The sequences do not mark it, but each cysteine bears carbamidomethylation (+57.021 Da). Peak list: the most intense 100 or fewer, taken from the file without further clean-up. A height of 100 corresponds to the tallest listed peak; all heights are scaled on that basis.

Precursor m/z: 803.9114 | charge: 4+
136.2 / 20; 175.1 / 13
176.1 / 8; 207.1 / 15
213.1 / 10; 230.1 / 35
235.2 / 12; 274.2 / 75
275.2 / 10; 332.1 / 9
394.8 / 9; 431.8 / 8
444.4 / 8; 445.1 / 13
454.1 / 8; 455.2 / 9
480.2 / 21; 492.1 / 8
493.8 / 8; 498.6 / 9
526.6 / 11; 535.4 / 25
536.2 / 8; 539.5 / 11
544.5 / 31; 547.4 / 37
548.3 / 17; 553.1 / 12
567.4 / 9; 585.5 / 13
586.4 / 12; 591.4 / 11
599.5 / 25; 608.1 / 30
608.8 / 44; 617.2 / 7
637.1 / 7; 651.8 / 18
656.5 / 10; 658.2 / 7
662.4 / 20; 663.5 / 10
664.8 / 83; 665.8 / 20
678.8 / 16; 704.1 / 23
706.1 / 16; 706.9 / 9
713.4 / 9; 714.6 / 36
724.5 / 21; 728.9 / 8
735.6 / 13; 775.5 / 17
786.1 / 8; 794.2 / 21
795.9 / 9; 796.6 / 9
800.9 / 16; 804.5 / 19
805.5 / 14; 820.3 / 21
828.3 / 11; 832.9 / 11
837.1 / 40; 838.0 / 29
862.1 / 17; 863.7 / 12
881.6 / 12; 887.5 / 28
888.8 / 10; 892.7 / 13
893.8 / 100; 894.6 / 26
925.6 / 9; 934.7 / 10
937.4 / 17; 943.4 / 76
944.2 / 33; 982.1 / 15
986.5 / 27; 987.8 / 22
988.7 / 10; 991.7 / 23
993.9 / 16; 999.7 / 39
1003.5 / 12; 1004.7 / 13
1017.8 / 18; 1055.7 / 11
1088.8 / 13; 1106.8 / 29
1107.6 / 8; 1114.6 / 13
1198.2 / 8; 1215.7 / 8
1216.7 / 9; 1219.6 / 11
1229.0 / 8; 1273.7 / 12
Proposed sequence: YANGRPVEVTQIVLSTQHLDESLDSADVR
Certainty: confident, 99%
Alternative assignments: none in contention
Modifications: none
Elemental formula: C137H222N40O49
Monoisotopic mass: 3211.6109 Da
Matched intensity: 45%
Cleavages seen: 17 of 28
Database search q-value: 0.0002
Protein match: S-adenosylmethionine synthase (metK, A9W731)
Observed mass: 3211.616 Da
Annotated peaks: 136.2 = immonium Y; 175.1 = y(1); 235.2 = b(2); 274.2 = y(2); 431.8 = y(8) 2+; 444.4 = b(8) 2+; 493.8 = b(9) 2+; 544.5 = b(10) 2+; 547.4 = y(5); 548.3 = y(5) isotope; 608.8 = b(11) 2+; 662.4 = y(6); 663.5 = y(6) isotope; 664.8 = b(12) 2+; 714.6 = b(13) 2+; 775.5 = y(7); 837.1 = y(15) 2+; 887.5 = b(8); 893.8 = y(16) 2+; 943.4 = y(17) 2+; 986.5 = b(9); 991.7 = y(9); 999.7 = y(18) 2+; 1106.8 = y(10); 1107.6 = y(10) isotope; 1215.7 = b(11); 1219.6 = y(11)

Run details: The sample material stems from Methylorubrum extorquens PA1. Sample details: strain: PA1; material: bacterial cells. Proteins were subjected to digestion with trypsin. Instrument used: Orbitrap Fusion. Fragmentation used: HCD. Expect fragment mass errors of up to 0.5 m/z.